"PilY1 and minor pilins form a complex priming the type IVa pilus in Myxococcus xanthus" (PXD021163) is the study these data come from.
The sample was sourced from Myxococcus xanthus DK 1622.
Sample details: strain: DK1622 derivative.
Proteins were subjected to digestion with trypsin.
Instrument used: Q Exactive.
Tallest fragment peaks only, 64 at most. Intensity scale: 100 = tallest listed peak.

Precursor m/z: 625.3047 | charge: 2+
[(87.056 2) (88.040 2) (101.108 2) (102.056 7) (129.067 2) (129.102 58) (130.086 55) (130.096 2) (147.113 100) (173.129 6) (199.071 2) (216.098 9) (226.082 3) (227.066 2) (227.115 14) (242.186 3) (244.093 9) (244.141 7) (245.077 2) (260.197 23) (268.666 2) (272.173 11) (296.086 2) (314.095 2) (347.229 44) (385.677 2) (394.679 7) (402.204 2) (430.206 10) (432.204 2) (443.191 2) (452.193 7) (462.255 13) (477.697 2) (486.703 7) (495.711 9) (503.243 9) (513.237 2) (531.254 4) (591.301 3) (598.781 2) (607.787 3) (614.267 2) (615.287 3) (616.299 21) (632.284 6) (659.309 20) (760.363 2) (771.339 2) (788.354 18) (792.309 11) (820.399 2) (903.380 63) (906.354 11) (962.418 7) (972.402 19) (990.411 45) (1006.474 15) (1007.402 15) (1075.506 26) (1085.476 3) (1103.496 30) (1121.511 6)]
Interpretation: SRGETQEDSLK (prob. 99%)
Elemental formula: C49H84N16O22; Monoisotopic mass: 1248.5946 Da; Mass error: +0.2 ppm; Share of listed intensity explained: 83%; Cleavages seen: 8 of 10; Protein match: Acetyltransferase, GNAT family (MXAN_6704, Q1CXQ2); Protein's organism: Myxococcus xanthus
Peak identities:
147.11: y1
903.38: b8
129.10: y1-H2O
130.09: y1-NH3
990.41: b9
347.23: y3
1103.50: b10
1075.51: a10
260.20: y2
616.30: precursor-H2O^2
659.31: b6
972.40: b9-H2O
788.35: b7
1006.47: y9
227.12: b2-NH3
462.26: y4
430.21: b4
495.71: b9^2
102.06: imm E
394.68: b7^2
244.14: b2
452.19: b8^2
486.70: b9-H2O^2
962.42: a9
531.25: b5
1085.48: b10-H2O
591.30: y5
242.19: y2-H2O
88.04: imm D
760.36: a7
245.08: internal ED
820.40: y7
227.07: internal ED-H2O
101.11: imm K
513.24: b5-H2O
443.19: b8-H2O^2
385.68: b7-H2O^2
Likely co-fragmented peptide: NETNC(cam)EAC(cam)PR/2 at m/z 625.75, with b2 244.09, y2 272.17, y3 432.20, y4 503.24, y5 632.28, y6 792.31, y7 906.35, y8 1007.40